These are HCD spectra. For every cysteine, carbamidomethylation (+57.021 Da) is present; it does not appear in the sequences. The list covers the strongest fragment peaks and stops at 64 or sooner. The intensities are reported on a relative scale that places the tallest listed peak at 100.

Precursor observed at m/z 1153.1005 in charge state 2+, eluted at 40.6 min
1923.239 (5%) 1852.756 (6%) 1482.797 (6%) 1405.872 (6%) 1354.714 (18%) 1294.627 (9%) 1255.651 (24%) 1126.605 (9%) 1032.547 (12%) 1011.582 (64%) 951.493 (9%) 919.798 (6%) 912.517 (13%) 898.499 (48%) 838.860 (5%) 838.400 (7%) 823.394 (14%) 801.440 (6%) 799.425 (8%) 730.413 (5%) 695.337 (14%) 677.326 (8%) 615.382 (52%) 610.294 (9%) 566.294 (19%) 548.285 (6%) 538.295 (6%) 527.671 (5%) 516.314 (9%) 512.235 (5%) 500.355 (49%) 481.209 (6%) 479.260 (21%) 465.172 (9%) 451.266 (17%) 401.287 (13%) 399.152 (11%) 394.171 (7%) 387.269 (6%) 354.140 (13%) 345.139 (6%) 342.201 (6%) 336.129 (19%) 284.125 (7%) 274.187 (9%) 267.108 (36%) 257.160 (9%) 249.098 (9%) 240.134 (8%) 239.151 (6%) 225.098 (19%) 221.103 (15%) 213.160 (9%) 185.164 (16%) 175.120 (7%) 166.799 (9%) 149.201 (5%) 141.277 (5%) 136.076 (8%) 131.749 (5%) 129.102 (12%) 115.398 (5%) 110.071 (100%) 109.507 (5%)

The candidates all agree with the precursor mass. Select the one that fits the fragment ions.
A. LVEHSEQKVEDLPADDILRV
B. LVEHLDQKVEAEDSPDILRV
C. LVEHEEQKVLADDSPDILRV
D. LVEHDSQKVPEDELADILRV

It's A: LVEHSEQKVEDLPADDILRV. How many b and y ions match? 20 for A, 7 for B, 7 for C and 7 for D.

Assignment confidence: very strong, 99%
Peak annotations:
  274.187 y2
  387.269 y3
  500.355 y4
  615.382 y5
  730.413 y6
  801.440 y7
  898.499 y8
  1011.582 y9
  1126.605 y10
  1255.651 y11
  1354.714 y12
  1482.797 y13
  213.160 b2
  342.201 b3
  479.260 b4
  566.294 b5
  695.337 b6
  823.394 b7
  951.493 b8
  1294.627 b11
  257.160 y2-NH3
  548.285 b5-H2O
  677.326 b6-H2O
  1032.547 b9-H2O
  185.164 a2
  451.266 a4
  538.295 a5
  225.098 HS internal
  249.098 EH-H2O internal
  267.108 EH internal
  284.125 PAD internal
  336.129 EHS-H2O internal
  345.139 SEQ internal
  354.140 EHS internal
  399.152 PADD internal
  512.235 PADDI internal
  110.071 Imm-H